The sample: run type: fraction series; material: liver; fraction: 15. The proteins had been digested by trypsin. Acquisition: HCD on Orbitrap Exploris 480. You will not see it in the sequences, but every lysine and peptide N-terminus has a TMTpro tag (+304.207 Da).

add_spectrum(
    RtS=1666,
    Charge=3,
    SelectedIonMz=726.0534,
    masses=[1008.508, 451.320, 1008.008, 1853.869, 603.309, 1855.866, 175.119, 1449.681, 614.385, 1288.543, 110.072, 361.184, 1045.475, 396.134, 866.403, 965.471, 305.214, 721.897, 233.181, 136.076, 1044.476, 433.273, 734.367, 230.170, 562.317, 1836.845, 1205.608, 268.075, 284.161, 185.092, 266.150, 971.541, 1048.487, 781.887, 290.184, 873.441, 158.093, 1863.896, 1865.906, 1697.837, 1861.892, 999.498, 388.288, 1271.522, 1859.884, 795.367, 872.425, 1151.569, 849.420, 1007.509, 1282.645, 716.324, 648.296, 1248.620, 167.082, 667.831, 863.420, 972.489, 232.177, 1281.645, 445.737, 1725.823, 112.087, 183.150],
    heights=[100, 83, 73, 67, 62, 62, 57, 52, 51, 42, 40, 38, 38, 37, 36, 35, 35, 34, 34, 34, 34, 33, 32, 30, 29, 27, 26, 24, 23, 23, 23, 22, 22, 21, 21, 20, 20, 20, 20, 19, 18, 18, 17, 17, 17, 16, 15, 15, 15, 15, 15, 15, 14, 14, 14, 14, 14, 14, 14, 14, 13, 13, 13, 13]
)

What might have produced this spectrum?
* QEGDRLSDEDLYK, firm, 99%

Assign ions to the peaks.
- immonium R-NH3, 112.09
- immonium Y, 136.08
- cleaved tag, 305.21
- b1, 433.27
- b5++, 445.74
- y1, 451.32
- b2, 562.32
- b8++, 603.31
- y2, 614.39
- b9++, 667.83
- y9++, 721.90
- b4, 734.37
- b11++, 781.89
- b12++, 863.42
- b5-NH3, 873.44
- y5, 971.54
- b8, 1205.61
- b10, 1449.68
- a12, 1697.84
- b12, 1725.82

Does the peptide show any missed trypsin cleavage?
The enzyme failed to cut after R5, giving a count of 1.

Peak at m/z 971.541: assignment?
The peak at m/z 971.541 is assigned to y5, which represents the last 5 residues (EDLYK), charge 1+.